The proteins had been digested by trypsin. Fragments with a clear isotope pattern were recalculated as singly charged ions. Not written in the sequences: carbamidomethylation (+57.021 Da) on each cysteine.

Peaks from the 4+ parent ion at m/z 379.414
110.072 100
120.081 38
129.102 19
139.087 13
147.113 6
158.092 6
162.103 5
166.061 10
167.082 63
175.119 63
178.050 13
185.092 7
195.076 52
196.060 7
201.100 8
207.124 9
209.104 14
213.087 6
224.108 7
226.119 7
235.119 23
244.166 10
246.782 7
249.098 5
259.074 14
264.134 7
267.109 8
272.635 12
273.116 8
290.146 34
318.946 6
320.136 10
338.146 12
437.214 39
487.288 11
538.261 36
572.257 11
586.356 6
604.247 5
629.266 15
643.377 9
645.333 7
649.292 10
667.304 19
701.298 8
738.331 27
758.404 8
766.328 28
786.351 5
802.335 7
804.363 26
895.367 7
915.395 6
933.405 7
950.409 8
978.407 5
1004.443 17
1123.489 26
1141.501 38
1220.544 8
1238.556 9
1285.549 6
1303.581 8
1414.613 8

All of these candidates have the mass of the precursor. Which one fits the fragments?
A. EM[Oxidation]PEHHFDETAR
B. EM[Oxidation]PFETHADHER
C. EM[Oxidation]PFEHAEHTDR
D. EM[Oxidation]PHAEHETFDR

D

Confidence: 0.99
Explained peaks: 175.12 (y1), 290.15 (y2), 437.21 (y3), 538.26 (y4), 667.30 (y5), 804.36 (y6), 933.41 (y7), 1004.44 (y8), 1141.50 (y9), 1238.56 (y10), 158.09 (y1-NH3), 273.12 (y2-NH3), 649.29 (y5-H2O), 786.35 (y6-H2O), 915.40 (y7-H2O), 1123.49 (y9-H2O), 1220.54 (y10-H2O), 213.09 (b2-CH4SO), 259.07 (b2-H2O), 604.25 (b10-H2O^2+), 207.12 (PH-CO internal), 209.10 (HA internal), 235.12 (PH internal), 249.10 (EH-H2O internal), 267.11 (EH internal), 320.14 (HAE-H2O internal), 338.15 (HAE internal), 572.26 (PHAEH internal), 701.30 (PHAEHE internal), 110.07 (imm. H), 120.08 (imm. F)